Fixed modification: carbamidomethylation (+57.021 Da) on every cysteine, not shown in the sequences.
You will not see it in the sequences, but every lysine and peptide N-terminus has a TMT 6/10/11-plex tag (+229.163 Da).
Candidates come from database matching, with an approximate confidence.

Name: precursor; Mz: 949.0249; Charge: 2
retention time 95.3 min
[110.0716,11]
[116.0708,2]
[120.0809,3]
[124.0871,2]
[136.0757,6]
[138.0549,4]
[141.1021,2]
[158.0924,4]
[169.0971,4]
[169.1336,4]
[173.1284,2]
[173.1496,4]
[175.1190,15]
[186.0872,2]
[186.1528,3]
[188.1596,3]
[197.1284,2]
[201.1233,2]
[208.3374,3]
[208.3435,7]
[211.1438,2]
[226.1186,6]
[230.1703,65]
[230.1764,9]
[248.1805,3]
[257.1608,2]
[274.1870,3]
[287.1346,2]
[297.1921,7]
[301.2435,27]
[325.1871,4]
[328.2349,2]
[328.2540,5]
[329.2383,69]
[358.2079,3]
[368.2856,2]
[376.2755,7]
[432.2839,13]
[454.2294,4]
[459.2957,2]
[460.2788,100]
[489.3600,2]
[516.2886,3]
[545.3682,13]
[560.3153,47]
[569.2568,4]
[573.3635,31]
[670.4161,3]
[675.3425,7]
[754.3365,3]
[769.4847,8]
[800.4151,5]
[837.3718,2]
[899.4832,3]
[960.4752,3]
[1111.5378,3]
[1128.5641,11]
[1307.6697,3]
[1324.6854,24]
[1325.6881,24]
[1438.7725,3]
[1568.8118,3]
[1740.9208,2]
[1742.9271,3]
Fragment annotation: y1 175.12; y2 274.19; y5 560.32; y6 675.34; y9 960.48; y11 1128.56; y13 1324.69; y15 1568.81; b1 329.24; b2 460.28; b3 573.36; b4 670.42; b5 769.48; y1-17 158.09; y2-17 257.16; y3-17 358.21; y11-17 1111.54; y13-17 1307.67; a1 301.24; a2 432.28; a3 545.37; PA-28 internal 141.10; PA internal 169.10; PV-28 internal 169.13; TV-28 internal 173.13; GQ internal 186.09; PV internal 197.13; TV internal 201.12; IP internal 211.14; PAG internal 226.12; GQT internal 287.13; VPAG internal 325.19; PAGVE internal 454.23; PAGVED internal 569.26; tag ion 230.17; y13+i 1325.69
Sequence: VMIPVPAGVEDGQTVR (99%)
Modified residues: only the fixed ones; Formula: C80[13C]4H142N21[15N]O25S; Precursor error: +0.6 ppm; Bond coverage: 10 of 15; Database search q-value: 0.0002; Protein match: DnaJ homolog subfamily A member 3, mitochondrial (DNAJA3, Q96EY1); Position in protein: 304-319; Organism: Homo sapiens; Residues whose order the peaks leave open: P6-A7, G8-E10, G12-T14

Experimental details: Taxonomy: Homo sapiens. The sample: run type: fraction series; material: cells; fraction: 4. The digesting enzyme was trypsin. Fragmentation was carried out by HCD, with Q Exactive HF as the instrument.